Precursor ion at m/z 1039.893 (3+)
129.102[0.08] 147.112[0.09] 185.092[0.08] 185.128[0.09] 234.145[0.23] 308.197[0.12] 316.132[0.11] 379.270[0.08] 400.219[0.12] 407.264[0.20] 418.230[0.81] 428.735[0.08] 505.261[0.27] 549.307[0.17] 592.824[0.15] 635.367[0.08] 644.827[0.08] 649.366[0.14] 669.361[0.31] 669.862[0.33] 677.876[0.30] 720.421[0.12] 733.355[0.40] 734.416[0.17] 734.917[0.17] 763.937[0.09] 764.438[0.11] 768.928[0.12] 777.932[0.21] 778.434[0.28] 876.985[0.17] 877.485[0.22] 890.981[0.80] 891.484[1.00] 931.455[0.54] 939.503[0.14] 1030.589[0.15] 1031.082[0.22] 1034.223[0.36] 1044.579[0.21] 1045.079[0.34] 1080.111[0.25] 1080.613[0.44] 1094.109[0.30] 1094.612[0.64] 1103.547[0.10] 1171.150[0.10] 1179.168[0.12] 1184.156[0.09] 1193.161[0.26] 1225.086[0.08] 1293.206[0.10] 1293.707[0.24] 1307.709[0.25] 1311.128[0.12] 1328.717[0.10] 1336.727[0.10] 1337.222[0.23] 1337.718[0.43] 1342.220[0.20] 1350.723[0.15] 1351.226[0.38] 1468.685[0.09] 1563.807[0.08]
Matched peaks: 147.112 = y1+ | 234.145 = y2+ | 418.230 = y4+ | 505.261 = y5+ | 733.355 = y7+ | 931.455 = y9+ | 1337.718 = y13+ | 669.361 = y13++ | 1563.807 = y15+ | 428.735 = b7++ | 549.307 = b9++ | 592.824 = b10++ | 649.366 = b11++ | 677.876 = b12++ | 734.416 = b13++ | 777.932 = b14++ | 890.981 = b16++ | 939.503 = b17++ | 1044.579 = b19++ | 1094.109 = b20++ | 1193.161 = b22++ | 1350.723 = b25++ | 129.102 = y1-H2O+ | 400.219 = y4-H2O+ | 1336.727 = b12-H2O+ | 768.928 = b14-H2O++ | 1184.156 = b22-H2O++ | 1342.220 = b25-NH3++ | 1034.223 = parent-NH3+++ | 185.092 = SP internal | 185.128 = AL internal | 308.197 = PPL internal | 316.132 = PMS internal | 407.264 = PPLV internal | 669.862 = y13++ isotope | 734.917 = b13++ isotope | 778.434 = b14++ isotope | 891.484 = b16++ isotope | 1045.079 = b19++ isotope | 1094.612 = b20++ isotope | 1351.226 = b25++ isotope
Call: RRETEALLQSIGISPEPPLVPTPMSPSSK
Confidence: 0.99
Calculated mass: 3116.6540 Da
Matched intensity: 76%
Cleavages seen: 16 of 28
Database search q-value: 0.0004
Neutral mass: 3116.657 Da
Order not fixed by the main ion series: R1-L7, L8-Q9, P15-E16, P18-L19, P21-T22, P23-M24, P26-S27

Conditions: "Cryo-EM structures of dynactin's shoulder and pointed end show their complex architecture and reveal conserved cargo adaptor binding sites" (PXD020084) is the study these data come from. This one is from Homo sapiens. Purified dynactin crosslinked with BS3, acetone precipitated, reduced, alkylated, Lys-C/trypsin digested; crosslinks enriched by SCX or peptide SEC fractionation; nanoLC on 50 cm EASY-Spray column, Orbitrap Fusion Lumos data-dependent acquisition. Sample conditions: run type: fraction series; material: purified dynactin complex from brain; treatment: BS3 crosslinking; dose: 1.5 mM BS3; time: 2 hours crosslinking at 4 °C; extract: peptide size exclusion crosslink enrichment; fraction: SEC fraction 10. Cleavage enzyme: trypsin. Which instrument? Orbitrap Fusion Lumos.